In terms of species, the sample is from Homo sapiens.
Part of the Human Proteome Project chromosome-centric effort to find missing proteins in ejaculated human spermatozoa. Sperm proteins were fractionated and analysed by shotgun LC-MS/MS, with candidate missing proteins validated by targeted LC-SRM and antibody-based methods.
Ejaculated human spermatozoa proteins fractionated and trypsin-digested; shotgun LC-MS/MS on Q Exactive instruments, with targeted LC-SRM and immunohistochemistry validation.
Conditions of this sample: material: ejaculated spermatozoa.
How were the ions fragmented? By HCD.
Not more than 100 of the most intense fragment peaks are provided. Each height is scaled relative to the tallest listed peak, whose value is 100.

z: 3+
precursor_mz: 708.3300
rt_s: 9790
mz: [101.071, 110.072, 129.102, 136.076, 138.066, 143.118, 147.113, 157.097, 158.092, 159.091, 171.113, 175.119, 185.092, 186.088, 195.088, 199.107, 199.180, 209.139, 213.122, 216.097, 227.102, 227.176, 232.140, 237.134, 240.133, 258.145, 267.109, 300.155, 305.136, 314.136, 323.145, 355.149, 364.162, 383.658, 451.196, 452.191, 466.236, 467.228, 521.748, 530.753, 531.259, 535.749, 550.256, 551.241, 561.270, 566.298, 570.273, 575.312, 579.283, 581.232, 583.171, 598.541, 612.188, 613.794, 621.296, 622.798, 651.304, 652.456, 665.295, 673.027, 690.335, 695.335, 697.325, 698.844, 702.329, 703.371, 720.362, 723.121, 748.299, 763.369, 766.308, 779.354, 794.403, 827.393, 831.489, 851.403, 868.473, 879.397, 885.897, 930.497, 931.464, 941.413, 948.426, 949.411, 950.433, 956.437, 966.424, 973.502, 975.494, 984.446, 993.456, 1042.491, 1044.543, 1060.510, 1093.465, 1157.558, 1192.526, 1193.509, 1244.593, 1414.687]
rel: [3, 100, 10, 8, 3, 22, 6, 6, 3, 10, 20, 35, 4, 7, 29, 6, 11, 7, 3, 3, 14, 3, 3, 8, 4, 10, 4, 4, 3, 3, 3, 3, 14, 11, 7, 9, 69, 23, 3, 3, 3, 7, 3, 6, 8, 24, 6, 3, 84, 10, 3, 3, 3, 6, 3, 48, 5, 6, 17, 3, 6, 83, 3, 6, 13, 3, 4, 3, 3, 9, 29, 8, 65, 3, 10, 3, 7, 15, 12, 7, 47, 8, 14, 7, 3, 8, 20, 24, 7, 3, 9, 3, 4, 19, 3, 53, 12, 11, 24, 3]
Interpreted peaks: 175.119 [y1]; 467.228 [y3]; 566.298 [y4]; 695.335 [y5]; 794.403 [y6]; 931.464 [y7]; 466.236 [y7²⁺]; 1060.510 [y8]; 530.753 [y8²⁺]; 1157.558 [y9]; 579.283 [y9²⁺]; 1244.593 [y10]; 622.798 [y10²⁺]; 1414.687 [y12]; 993.456 [y17²⁺]; 195.088 [b2]; 323.145 [b3]; 452.191 [b4]; 581.232 [b5]; 355.149 [b6²⁺]; 766.308 [b7]; 383.658 [b7²⁺]; 879.397 [b8]; 966.424 [b9]; 1192.526 [b11]; 665.295 [b12²⁺]; 779.354 [b14²⁺]; 158.092 [y1-NH3]; 1042.491 [y8-H2O]; 521.748 [y8-H2O²⁺]; 570.273 [y9-H2O²⁺]; 613.794 [y10-H2O²⁺]; 698.844 [y12-H2O²⁺]; 763.369 [y13-NH3²⁺]; 827.393 [y14-H2O²⁺]; 956.437 [y16-NH3²⁺]; 984.446 [y17-H2O²⁺]; 305.136 [b3-H2O]; 748.299 [b7-H2O]; 948.426 [b9-H2O]; 949.411 [b9-NH3]; 851.403 [a8]; 702.329 [prec-H2O³⁺]; 143.118 [int GL-CO]; 157.097 [int SP-CO]; 171.113 [int GL]; 185.092 [int SP]; 186.088 [int GQ]; 199.107 [int PE-CO]; 209.139 [int HV-CO]; 227.102 [int PE]; 237.134 [int HV]; 240.133 [int GLS-H2O]; 258.145 [int GLS]; 267.109 [int EH]; 314.136 [int SPE]; 364.162 [int PEH]; 451.196 [int SPEH]; 101.071 [imm Q]; 110.072 [imm H]; 136.076 [imm Y]; 531.259 [y8²⁺ 13C]
Rank 1: HGQEEQGLSPEHVEVYER
ID confidence: confident
Alternative assignments: nothing close
Modifications: none; Elemental formula: C90H135N27O33; Calculated mass: 2121.9716 Da; Precursor mass error: -1.6 ppm; Intensity explained: 83%; Backbone bonds with an ion: 16 of 17; Residues whose order the peaks leave open: Y16-E17